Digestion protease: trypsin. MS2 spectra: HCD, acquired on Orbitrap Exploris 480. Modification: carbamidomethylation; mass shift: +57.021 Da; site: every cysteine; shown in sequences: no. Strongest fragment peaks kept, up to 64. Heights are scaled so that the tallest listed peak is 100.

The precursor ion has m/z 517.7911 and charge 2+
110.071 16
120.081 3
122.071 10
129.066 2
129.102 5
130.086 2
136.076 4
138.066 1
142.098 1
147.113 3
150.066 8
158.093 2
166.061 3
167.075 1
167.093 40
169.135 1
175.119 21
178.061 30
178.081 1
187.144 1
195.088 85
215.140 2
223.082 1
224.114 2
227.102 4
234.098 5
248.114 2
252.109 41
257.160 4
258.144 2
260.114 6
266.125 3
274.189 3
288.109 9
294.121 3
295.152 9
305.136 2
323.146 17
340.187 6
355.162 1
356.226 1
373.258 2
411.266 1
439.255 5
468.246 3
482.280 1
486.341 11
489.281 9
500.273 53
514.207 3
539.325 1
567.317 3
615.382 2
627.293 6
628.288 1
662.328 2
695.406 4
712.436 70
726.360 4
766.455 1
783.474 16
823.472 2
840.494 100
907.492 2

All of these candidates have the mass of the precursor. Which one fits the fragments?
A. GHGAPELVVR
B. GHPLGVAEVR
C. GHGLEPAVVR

(A)
Looking at matched b and y ions, we get 13 for A, 5 for B and 9 for C.

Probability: 99%
Peaks accounted for: y8 840.494, b2 195.088, y6 712.436, b3 252.109, a2 167.093, y1 175.119, b4 323.146, immonium H 110.071, y7 783.474, y4 486.341, a4 295.152, y9++ 489.281, internal PEL 340.187, b3-H2O 234.098, internal PELV 439.255, internal PE 227.102, y2-NH3 257.160, y6-NH3 695.406, internal HGA 266.125, y2 274.189, y3 373.258, y8-NH3 823.472, b4-H2O 305.136, internal GA 129.066, b7 662.328, y5 615.382, y1-NH3 158.093, a3 224.114, internal GAPE 355.162, y3-NH3 356.226